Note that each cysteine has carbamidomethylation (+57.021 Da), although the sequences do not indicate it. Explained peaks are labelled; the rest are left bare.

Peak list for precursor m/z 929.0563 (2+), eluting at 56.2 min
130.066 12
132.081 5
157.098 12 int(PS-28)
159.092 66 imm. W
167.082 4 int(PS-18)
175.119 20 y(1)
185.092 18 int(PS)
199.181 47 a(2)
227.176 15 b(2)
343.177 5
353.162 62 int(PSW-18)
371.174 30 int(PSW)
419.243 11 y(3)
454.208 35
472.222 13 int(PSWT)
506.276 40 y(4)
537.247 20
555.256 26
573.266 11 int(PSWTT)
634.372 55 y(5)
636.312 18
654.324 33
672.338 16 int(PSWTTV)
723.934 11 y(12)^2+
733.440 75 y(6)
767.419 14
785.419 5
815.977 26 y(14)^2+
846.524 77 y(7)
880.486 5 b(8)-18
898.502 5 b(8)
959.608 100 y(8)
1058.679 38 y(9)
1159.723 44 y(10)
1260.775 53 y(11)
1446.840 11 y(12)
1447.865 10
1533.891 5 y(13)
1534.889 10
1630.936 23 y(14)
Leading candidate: LIPSWTTVILVKSMLR (confident)
Elemental formula: C87H149N21O21S
Precursor mass error: +1.2 ppm
From protein: Calcium/calmodulin-dependent protein kinase kinase 1 (CAMKK1, Q8N5S9)
Protein's organism: Homo sapiens
Measured neutral mass: 1856.098 Da

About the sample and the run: Taxonomy: Homo sapiens. The digest was prepared with trypsin. Precursors were fragmented using HCD.